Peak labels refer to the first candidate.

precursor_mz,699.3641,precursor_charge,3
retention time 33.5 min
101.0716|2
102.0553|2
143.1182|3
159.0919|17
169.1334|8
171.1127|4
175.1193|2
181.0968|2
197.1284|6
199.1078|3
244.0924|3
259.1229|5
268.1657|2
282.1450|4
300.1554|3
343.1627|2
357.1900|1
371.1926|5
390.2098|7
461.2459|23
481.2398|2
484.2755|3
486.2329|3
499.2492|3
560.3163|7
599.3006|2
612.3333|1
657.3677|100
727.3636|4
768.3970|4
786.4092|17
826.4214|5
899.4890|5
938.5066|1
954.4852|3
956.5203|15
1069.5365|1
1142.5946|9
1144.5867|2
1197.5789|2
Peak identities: 175.1193 is y1; 390.2098 is y4; 461.2459 is y5; 560.3163 is y6; 657.3677 is y7; 786.4092 is y8; 899.4890 is y9; 956.5203 is y10; 1142.5946 is y11; 499.2492 is b6; 612.3333 is b7; 727.3636 is b8; 954.4852 is b10; 1197.5789 is b12; 768.3970 is y8-H2O; 938.5066 is y10-H2O; 826.4214 is y16-NH3++; 481.2398 is b6-H2O; 101.0716 is a2; 143.1182 is internal GL-CO; 169.1334 is internal PV-CO; 171.1127 is internal GL; 181.0968 is internal PT-H2O; 197.1284 is internal PV; 199.1078 is internal PT; 244.0924 is internal DQ; 268.1657 is internal PVA; 282.1450 is internal PTT-H2O; 300.1554 is internal PTT; 343.1627 is internal DQV; 357.1900 is internal WGL; 371.1926 is internal APTT; 484.2755 is internal PTTAI; 486.2329 is internal WGLE; 599.3006 is internal PTTAID; 102.0553 is imm E; 159.0919 is imm W
Rank 1: GAPTTAIDQVWGLEPVAGASR, 99%
Modifications: none
Elemental formula: C92H146N26O30
Calculated monoisotopic mass: 2095.0698 Da
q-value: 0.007
Protein's organism: Acanthamoeba castellanii
Order not fixed by the main ion series: G1-A6, Q9-V10, G18-S20

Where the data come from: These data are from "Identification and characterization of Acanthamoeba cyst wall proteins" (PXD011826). The analysed material came from Acanthamoeba castellanii str. Neff. Proteomic identification of cyst wall proteins of Acanthamoeba castellanii from purified mature cyst walls. Biological replicates were digested in solution or in gel with trypsin or chymotrypsin and analysed by LC-MS/MS to identify lectin families. Experimental condition: strain: Neff; material: purified mature cyst walls. Proteins were cut into peptides with trypsin.